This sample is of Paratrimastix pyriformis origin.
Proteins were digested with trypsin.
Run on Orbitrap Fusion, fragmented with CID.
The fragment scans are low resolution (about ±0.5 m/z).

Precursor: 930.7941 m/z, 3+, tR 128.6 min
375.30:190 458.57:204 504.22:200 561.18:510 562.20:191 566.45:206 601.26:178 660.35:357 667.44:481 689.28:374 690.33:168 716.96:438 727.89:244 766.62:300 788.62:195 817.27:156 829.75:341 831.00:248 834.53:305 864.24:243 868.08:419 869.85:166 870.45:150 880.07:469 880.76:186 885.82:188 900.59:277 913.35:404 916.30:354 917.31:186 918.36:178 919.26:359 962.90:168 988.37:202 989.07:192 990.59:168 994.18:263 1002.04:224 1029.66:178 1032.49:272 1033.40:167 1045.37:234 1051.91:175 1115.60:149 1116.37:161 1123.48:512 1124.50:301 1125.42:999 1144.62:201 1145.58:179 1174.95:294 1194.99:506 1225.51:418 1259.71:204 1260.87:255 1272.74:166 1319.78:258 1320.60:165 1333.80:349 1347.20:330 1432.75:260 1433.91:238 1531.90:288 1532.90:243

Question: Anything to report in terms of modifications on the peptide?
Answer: Affirmative: a TMT 6/10/11-plex tag on the N-terminus.

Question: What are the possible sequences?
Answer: (+229.16)-NYADADDEPVIVNLDEVQGESLR
Confidence: confident

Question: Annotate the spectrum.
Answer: 375.30 -> y3; 504.22 -> y4; 561.18 -> y5; 689.28 -> y6; 788.62 -> y7; 1032.49 -> y9; 1259.71 -> y11; 834.53 -> y15++; 1123.48 -> b8; 1432.75 -> b11; 716.96 -> b11++; 1531.90 -> b12; 766.62 -> b12++; 880.07 -> b14++; 1002.04 -> b16++; 1051.91 -> b17++; 1115.60 -> b18++; 562.20 -> y5 isotope; 690.33 -> y6 isotope; 1033.40 -> y9 isotope; 1124.50 -> b8 isotope; 1433.91 -> b11 isotope; 1532.90 -> b12 isotope

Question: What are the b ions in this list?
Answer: b8, b11, b12, b14, b16, b17 and b18.

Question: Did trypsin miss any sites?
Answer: No, none.

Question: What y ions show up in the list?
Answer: y3, y4, y5, y6, y7, y9, y11 and y15.